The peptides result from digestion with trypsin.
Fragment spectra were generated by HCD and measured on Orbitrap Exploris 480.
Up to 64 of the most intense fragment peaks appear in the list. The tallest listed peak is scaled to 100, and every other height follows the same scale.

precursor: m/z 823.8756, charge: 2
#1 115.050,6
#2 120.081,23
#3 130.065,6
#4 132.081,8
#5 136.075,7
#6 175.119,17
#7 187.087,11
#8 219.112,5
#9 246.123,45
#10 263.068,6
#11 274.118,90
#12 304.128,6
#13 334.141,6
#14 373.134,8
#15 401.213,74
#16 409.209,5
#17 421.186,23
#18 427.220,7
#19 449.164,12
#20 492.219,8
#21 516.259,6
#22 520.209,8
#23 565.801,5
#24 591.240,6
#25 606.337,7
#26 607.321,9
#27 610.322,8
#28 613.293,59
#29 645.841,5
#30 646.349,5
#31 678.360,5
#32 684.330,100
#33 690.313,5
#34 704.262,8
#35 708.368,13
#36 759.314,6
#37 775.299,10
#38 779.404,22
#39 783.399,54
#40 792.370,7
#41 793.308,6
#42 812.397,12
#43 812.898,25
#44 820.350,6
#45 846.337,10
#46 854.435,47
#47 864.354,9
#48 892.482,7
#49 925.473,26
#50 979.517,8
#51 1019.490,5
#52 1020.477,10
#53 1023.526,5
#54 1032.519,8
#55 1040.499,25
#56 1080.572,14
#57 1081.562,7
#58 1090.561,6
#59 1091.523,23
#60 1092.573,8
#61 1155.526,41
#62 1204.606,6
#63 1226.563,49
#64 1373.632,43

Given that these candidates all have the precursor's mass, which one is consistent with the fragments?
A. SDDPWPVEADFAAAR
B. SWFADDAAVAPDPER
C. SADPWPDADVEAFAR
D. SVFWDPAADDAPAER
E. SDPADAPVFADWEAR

Candidate B, SWFADDAAVAPDPER. How many b and y ions does each candidate match? 1 for A, 16 for B, 2 for C, 1 for D and 1 for E.

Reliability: firm
Fragment matches:
175.119	y1 +R
401.213	y3 +PE
613.293	y5 +PD
684.330	y6 +A
783.399	y7 +V
854.435	y8 +A
925.473	y9 +A
1040.499	y10 +D
1155.526	y11 +D
1226.563	y12 +A
1373.632	y13 +F
274.118	b2 +SW
421.186	b3 +F
492.219	b4 +A
793.308	b7 +DDA
864.354	b8 +A
704.262	b6-H2O
775.299	b7-H2O
846.337	b8-H2O
246.123	a2
219.112	internal FA
334.141	internal FAD
373.134	internal ADDA
449.164	internal FADD
120.081	imm(F)